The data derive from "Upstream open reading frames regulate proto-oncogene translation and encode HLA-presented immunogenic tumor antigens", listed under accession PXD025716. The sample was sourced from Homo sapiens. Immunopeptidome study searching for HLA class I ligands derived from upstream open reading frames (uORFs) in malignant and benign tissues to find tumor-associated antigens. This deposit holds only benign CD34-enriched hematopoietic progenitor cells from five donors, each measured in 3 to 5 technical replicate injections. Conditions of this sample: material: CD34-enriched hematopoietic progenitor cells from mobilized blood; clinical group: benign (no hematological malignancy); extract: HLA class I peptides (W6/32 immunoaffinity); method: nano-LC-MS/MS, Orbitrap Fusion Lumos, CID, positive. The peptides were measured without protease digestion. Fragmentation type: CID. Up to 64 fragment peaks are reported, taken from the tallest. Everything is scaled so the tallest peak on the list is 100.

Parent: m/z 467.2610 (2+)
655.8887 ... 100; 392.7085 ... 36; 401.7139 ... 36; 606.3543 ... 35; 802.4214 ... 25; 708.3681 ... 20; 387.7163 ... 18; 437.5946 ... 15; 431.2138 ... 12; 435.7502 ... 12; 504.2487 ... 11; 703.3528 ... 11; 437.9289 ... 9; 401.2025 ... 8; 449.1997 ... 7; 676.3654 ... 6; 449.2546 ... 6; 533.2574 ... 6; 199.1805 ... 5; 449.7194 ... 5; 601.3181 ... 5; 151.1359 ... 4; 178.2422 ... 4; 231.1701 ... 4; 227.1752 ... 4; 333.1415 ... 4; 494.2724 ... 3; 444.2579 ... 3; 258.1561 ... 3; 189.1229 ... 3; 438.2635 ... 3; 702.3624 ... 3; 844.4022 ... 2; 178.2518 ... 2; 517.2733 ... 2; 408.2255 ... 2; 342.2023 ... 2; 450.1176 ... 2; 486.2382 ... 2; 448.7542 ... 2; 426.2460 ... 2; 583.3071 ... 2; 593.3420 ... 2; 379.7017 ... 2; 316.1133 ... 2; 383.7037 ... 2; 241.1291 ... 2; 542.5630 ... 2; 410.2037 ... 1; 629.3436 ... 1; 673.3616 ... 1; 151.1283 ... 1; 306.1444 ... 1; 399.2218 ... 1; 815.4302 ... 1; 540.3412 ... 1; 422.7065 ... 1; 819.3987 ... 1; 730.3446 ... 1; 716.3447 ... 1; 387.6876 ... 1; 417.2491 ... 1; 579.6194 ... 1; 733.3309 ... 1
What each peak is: y2 (231.1701), b2-17 (241.1291), b2 (258.1561), b7-18^2 (392.7085), b7^2 (401.7139), y7-17^2 (408.2255), y3 (417.2491), b5 (517.2733), y6 (676.3654), b6 (703.3528), b7 (802.4214)
Matches:
1) TRTGTWVL (0.95)
Mods: none
Formula: C42H68N12O12
Error: -0.6 ppm
Intensity explained: 27%
Bonds covered: 4 of 7
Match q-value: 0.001
Protein: Dimethylaniline monooxygenase [N-oxide-forming] 4 (FMO4, P31512)
Location: 214-221
Protein's organism: Homo sapiens
Neutral mass: 932.507 Da